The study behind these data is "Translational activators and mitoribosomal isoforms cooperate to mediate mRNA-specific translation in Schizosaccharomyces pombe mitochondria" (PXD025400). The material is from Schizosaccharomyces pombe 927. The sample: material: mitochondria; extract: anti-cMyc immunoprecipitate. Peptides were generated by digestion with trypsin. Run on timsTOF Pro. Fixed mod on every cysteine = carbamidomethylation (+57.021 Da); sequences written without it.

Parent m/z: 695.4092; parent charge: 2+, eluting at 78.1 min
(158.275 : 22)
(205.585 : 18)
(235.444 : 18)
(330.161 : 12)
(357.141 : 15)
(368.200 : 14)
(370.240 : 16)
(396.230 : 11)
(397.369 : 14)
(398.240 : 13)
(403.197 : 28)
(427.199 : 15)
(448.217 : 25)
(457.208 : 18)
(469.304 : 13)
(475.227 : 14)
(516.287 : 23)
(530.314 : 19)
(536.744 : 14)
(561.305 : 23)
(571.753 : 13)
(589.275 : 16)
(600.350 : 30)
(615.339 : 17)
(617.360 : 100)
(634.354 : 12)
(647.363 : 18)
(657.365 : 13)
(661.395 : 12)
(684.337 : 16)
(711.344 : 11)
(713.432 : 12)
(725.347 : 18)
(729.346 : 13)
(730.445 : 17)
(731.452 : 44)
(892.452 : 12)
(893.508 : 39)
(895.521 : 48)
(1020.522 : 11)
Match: VLGNLYISALQAK 90%
Modified residues: none
Chemical formula: C64H108N16O18
Bonds covered: 3 of 12
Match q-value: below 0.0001
Species: Schizosaccharomyces pombe
Stretches of unproven order: V1-L5, S8-K13
Annotation:
398.240,int. LGNL
448.217,int. GNLY
617.360,y6
713.432,y7-NH3
730.445,y7
893.508,y8